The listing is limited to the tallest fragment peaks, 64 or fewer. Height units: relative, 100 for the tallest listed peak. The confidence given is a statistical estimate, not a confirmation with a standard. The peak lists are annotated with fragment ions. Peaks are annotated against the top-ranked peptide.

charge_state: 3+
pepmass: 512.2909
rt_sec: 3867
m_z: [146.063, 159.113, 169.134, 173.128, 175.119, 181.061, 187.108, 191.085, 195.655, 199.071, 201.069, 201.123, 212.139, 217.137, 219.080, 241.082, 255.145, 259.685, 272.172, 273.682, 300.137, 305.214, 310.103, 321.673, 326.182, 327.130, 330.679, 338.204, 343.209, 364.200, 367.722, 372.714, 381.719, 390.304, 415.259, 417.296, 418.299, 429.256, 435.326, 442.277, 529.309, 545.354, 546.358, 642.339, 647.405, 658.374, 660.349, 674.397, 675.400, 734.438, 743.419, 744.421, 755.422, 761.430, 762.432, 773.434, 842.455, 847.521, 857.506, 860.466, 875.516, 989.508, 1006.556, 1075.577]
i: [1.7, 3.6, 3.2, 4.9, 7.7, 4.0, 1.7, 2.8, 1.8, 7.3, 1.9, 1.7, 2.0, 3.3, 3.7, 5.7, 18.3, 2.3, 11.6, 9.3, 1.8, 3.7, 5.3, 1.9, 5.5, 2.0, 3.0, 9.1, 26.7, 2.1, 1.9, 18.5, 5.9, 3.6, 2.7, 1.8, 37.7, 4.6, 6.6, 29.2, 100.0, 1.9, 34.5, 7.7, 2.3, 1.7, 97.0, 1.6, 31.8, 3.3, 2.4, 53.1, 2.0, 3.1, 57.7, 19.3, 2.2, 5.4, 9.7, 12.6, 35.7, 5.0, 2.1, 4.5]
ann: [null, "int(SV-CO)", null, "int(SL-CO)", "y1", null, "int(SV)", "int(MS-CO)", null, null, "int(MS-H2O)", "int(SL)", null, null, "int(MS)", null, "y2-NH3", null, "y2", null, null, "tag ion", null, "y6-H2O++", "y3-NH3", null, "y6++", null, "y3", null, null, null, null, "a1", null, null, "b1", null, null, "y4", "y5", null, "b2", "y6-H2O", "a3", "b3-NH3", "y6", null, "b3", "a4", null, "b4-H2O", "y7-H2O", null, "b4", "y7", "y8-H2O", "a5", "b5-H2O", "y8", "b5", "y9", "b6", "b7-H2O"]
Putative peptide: (+304.21)-LQESLMSVAPR, high
Modified residues: a TMTpro tag on the N-terminus; Error: -0.1 ppm; Intensity explained: 85%; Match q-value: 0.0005; Protein match: 4-aminobutyrate aminotransferase, mitochondrial (Abat, P61922); Position in protein: 143-153; Taxon: Mus musculus; Observed mass: 1533.851 Da; Residues the ladder does not order: none

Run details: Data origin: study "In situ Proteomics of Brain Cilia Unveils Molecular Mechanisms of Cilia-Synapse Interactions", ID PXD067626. This sample is of Mus musculus origin. The sample: extract: streptavidin-enriched biotinylated proteins; fraction: fraction 8. Digestion was done with trypsin. The peptide ions were fragmented by HCD.